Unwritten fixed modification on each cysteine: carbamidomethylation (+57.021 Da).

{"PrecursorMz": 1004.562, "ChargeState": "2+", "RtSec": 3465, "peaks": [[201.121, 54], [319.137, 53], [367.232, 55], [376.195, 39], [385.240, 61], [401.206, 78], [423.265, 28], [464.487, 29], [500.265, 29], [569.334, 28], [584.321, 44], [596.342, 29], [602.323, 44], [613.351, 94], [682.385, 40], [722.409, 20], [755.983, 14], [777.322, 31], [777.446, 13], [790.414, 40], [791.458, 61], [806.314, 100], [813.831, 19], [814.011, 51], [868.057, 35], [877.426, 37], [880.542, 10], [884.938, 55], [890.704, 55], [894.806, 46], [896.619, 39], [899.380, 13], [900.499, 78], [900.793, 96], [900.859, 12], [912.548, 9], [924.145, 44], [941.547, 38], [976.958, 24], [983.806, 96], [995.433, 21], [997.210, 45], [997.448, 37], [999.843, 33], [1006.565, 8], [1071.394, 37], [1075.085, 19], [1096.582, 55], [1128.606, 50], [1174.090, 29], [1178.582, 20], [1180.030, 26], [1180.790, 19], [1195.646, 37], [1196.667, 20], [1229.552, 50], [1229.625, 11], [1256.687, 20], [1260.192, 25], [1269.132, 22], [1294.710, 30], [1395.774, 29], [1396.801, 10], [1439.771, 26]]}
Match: VTLADITVVCTLLWLYK
Match probability: 0.99
Not ruled out: none in contention
Modified residues: only the fixed ones
Formula: C95H154N20O25S
Protein: Elongation factor 1-gamma (EEF1G, P26641)
Position in protein: 157-173
Protein's organism: Homo sapiens
Explained peaks:
mz,ion
201.121,b2
367.232,b4-H2O
385.240,b4
423.265,y3
500.265,b5
613.351,b6
722.409,y5
912.548,b9
1096.582,y8
1195.646,y9
1294.710,y10
1395.774,y11

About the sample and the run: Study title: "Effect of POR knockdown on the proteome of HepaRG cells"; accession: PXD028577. The sample was prepared from Homo sapiens. Sample details: strain: HepaRG; material: differentiated HepaRG cells. Digestion protease: trypsin. The instrument was 6550 iFunnel Q-TOF LC/MS.